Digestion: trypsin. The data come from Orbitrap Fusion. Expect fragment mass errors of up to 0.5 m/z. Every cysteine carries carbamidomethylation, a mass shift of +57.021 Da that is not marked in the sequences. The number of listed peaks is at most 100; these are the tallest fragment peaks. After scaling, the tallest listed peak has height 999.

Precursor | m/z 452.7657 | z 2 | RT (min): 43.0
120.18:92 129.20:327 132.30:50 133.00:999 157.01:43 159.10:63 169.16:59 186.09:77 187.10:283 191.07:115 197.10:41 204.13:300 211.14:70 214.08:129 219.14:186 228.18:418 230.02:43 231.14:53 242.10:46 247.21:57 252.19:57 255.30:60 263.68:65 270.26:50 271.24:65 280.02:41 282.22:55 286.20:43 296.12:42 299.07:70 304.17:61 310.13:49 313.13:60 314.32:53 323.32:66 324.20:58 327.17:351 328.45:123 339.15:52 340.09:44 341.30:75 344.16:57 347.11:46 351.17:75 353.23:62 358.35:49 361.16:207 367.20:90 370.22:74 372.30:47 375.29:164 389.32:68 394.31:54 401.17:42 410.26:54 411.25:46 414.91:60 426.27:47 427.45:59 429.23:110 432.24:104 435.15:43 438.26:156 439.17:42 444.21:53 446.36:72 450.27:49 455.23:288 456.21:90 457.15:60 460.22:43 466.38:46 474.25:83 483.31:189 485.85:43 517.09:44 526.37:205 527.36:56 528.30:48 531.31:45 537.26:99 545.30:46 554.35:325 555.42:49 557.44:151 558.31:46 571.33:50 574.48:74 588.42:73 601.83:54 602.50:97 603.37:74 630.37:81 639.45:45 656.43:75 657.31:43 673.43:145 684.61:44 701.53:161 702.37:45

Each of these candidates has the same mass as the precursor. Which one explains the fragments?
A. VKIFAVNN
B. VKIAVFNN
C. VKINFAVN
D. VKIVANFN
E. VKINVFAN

Answer: E

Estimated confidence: 0.99
Fragment matches:
immonium F 120.18
y1 133.00
y2-H2O 186.09
y2-NH3 187.10
y2 204.13
b2-NH3 211.14
b2 228.18
b3-H2O 323.32
b3 341.30
y3 351.17
y4-H2O 432.24
b4-NH3 438.26
b4-NH3 iso1 439.17
y4 450.27
b4 455.23
b4 iso1 456.21
a5 526.37
b5-NH3 537.26
b5 554.35
b5 iso1 555.42
a6 673.43
b6 701.53
b6 iso1 702.37